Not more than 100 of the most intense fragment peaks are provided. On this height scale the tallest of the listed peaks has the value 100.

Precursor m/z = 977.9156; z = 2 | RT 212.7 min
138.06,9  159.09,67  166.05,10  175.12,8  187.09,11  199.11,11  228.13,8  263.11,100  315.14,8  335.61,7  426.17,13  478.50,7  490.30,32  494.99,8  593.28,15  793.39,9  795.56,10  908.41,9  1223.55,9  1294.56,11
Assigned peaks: y5 at 593.28; y7 at 793.39; y8 at 908.41; y10 at 1223.55; y11 at 1294.56; b3 at 315.14; immonium W at 159.09
Best match: GAWSDGSAEWDTVSEETK, 0.90
Formula: C83H119N21O34; Calculated monoisotopic mass: 1953.8228 Da; Error: -3.2 ppm; Intensity explained: 35%; Backbone bonds with an ion: 6 of 17; Protein match: Calpain catalytic domain-containing protein (TRIADDRAFT_21543, B3RNL8); Protein positions: 274-291; Measured neutral mass: 1953.817 Da; Order taken from the database: G1-W3, S4-S7, E9-W10, T12-V13, S14-K18

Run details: The sample was sourced from Trichoplax sp. H2. Sample details: material: whole animals. Digestion: trypsin. The mass spectrometer used was Q Exactive, with HCD as the fragmentation method.